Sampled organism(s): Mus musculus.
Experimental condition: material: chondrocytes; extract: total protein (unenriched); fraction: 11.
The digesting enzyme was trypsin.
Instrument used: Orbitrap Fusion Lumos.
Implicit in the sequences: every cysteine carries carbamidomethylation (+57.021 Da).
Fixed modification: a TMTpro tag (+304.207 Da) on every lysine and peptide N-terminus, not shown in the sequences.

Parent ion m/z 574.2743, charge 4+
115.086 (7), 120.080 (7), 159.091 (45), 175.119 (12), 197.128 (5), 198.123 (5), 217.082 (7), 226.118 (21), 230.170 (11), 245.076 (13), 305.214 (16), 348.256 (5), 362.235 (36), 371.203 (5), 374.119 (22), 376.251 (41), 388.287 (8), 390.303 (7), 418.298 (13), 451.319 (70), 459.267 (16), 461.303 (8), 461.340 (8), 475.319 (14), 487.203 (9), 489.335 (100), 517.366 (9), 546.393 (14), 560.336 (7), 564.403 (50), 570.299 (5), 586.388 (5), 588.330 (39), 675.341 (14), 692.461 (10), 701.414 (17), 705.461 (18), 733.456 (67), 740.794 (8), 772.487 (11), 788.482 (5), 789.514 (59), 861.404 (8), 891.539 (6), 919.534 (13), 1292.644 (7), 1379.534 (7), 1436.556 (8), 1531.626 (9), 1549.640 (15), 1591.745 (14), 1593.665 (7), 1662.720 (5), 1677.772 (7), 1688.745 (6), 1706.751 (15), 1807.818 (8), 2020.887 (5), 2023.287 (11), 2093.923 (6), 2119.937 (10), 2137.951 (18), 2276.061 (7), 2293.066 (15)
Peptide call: GPELLTM[+15.9949]WFGESEANVR, carrying a calcium ion in place of two protons (+37.947 Da) at an undetermined site
Match probability: 0.75
Runners-up: GPELLTMW[+15.9949]FGESEANVR + a calcium ion in place of two protons (+37.947 Da) (site open) [0.15]
These differ only in where the modification sits.
Source protein: Transitional endoplasmic reticulum ATPase (Vcp, Q01853) | Residues: 544-560 | Species: Mus musculus | Observed mass: 2293.068 Da
Annotated peaks under the best match: imm. F (120.080), imm. W (159.091), y1 (175.119), tag ion (305.214), b1 (362.235), y3-NH3 (371.203), y4 (459.267), a3 (560.336), y5-H2O (570.299), b3 (588.330), y6 (675.341), b4 (701.414), y12++ (740.794), y11 (1379.534), y13 (1593.665), b12-H2O (1688.745), b15 (2020.887)